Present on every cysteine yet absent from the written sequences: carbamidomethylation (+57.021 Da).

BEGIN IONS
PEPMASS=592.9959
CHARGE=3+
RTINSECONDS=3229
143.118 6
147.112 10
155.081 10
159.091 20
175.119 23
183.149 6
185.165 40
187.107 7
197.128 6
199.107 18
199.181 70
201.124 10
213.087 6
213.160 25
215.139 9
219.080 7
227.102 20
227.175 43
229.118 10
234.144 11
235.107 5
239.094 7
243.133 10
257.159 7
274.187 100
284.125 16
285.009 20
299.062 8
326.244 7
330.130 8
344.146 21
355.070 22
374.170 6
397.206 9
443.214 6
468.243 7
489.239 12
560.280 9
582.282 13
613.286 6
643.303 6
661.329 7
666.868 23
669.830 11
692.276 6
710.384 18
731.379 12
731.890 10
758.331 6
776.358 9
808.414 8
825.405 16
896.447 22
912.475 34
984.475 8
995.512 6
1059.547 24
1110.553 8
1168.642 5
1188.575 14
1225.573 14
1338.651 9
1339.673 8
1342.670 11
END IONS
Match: LLVILDDVADKNAYSK, probability 0.99
Modified residues: none
Elemental formula: C80H133N19O26
Mass error: -0.6 ppm
Matched intensity: 35%
Bond coverage: 14 of 15
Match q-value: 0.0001
Species: Madurella mycetomatis
Observed mass: 1775.966 Da
Order taken from the database: none
Explained peaks:
- y1+, 147.112
- y2+, 234.144
- y3+, 397.206
- y3++, 199.107
- y4+, 468.243
- y5+, 582.282
- y6+, 710.384
- y7+, 825.405
- y8+, 896.447
- y9+, 995.512
- y10+, 1110.553
- y11+, 1225.573
- y11++, 613.286
- y12+, 1338.651
- y12++, 669.830
- b2+, 227.175
- b3+, 326.244
- a2+, 199.181
- internal DDV, 330.130
- internal LDD, 344.146
- internal LDDV, 443.214

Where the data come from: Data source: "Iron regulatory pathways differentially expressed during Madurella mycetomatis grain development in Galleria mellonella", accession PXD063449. Organism of origin: Madurella mycetomatis. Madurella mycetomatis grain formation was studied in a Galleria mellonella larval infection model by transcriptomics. The sample: strain: MM55; material: mycelia; treatment: iron limitation; time: 7 days; medium: iron-deplete yeast nitrogen base with glucose and glutamine, pH 6.5; extract: SDS lysate, FASP tryptic digest. Proteolytic enzyme: trypsin. The fragmentation method was HCD, and the measurements were made on Q Exactive.